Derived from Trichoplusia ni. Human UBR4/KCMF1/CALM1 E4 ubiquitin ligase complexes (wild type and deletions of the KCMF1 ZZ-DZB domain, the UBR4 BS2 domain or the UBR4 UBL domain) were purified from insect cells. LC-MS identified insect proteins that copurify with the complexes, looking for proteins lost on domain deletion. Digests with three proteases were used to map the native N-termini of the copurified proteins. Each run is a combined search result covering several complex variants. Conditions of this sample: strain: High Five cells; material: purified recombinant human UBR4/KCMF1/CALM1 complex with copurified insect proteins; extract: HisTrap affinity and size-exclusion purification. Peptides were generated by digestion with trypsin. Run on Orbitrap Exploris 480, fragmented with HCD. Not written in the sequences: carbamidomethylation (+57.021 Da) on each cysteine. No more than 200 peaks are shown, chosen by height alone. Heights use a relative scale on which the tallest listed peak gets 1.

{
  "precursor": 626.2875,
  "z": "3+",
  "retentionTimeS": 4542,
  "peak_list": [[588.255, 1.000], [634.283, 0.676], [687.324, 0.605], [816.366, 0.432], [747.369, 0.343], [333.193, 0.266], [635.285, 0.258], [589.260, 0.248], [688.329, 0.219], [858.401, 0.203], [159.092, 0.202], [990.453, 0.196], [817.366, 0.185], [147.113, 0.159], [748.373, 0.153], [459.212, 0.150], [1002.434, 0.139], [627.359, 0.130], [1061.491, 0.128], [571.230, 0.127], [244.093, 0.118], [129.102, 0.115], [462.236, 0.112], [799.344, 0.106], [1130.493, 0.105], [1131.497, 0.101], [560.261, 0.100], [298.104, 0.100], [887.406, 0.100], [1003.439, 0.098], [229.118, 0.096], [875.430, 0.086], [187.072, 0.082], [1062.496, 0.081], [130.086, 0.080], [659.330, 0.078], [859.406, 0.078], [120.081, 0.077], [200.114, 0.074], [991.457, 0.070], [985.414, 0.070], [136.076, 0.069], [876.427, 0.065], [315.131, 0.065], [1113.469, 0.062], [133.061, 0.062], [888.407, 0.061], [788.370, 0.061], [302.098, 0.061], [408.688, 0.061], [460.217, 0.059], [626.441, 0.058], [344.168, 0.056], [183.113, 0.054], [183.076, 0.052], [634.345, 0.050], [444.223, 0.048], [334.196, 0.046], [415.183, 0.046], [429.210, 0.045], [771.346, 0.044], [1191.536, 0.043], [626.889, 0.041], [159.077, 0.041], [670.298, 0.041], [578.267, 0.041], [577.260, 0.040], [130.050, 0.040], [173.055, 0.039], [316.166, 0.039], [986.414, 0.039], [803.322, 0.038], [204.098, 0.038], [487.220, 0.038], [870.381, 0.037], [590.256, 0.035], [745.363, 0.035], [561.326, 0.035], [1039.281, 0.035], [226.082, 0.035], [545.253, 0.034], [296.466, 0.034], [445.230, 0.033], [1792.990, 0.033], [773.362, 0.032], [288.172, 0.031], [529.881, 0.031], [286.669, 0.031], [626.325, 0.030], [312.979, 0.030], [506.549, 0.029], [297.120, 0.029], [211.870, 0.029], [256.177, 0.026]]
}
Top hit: [Carbamyl]-RMGAEVEADQLGDEWK [0.85]
Theoretical neutral mass: 1875.8421 Da
Error: -0.8 ppm
Share of listed intensity explained: 85%
Cleavages seen: 13 of 15
Taxon: Trichoplusia ni
Stretches of unproven order: M2-A4
Identified fragments: 129.10 y1-H2O; 130.09 y1-NH3; 147.11 y1; 159.08 int. AD-CO; 159.09 W immonium; 173.06 int. GD; 187.07 int. AD; 200.11 b1; 229.12 int. EV; 244.09 int. DQ; 302.10 int. GDE; 315.13 int. ADQ; 316.17 y2-NH3; 333.19 y2; 334.20 y2 M+1; 344.17 b6++; 408.69 b7++; 415.18 int. VEAD; 429.21 y7-H2O++; 444.22 y3-H2O; 459.21 b4; 460.22 b4 M+1; 462.24 y3; 487.22 y8-NH3++; 560.26 a5; 571.23 b5-NH3; 577.26 y4; 588.26 b5; 589.26 b5 M+1; 634.28 y5; 635.29 y5 M+1; 659.33 a6; 670.30 b6-NH3; 687.32 b6; 688.33 b6 M+1; 747.37 y6; 748.37 y6 M+1; 788.37 a7; 799.34 b7-NH3; 816.37 b7; 817.37 b7 M+1; 858.40 y7-NH3; 859.41 a8; 870.38 b8-NH3; 875.43 y7; 876.43 y7 M+1; 887.41 b8; 888.41 b8 M+1; 985.41 b9-NH3; 986.41 b9-NH3 M+1; 990.45 y8; 991.46 y8 M+1; 1002.43 b9; 1003.44 b9 M+1; 1061.49 y9; 1062.50 y9 M+1; 1113.47 b10-NH3; 1130.49 b10; 1131.50 b10 M+1